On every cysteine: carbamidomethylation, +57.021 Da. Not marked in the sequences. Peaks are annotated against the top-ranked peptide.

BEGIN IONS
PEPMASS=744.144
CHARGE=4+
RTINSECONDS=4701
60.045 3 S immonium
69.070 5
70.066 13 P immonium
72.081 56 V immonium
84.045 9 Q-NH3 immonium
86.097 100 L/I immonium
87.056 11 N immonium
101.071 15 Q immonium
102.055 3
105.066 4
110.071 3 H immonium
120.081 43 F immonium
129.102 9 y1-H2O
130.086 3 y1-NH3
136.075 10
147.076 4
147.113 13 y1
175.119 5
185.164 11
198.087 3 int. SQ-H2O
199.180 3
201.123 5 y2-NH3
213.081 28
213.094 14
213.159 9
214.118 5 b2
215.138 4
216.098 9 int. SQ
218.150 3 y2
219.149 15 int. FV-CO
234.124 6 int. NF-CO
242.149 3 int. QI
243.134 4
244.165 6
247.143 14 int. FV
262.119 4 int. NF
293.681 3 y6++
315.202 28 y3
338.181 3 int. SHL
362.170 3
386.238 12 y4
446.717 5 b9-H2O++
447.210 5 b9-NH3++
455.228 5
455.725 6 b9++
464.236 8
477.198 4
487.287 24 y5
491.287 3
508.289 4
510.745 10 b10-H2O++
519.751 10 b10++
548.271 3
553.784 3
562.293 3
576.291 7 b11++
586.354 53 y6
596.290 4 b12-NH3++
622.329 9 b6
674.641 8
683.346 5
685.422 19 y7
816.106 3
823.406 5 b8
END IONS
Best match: VNSHLASNSQIGISLHNGPTNFVVTAPAK
Estimated confidence: 90%
Could also be: none found
Mods: none; Chemical formula: C130H209N39O41; Calculated mass: 2972.5468 Da; Explained intensity: 77%; Bond coverage: 13 of 28; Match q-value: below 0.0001; Protein: Fatty acid synthase subunit beta, fungi type (CNAG_02099, J9VVH4); Residues: 371-399; Precursor neutral mass: 2972.547 Da; Residues the ladder does not order: V1-N2, S3-A6, S7-N8, G12-F22

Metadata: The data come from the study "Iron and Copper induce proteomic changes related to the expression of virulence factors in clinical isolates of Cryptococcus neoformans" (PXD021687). The specimen is from Cryptococcus neoformans VNI. Proteins were subjected to digestion with trypsin. Measured on Q Exactive HF.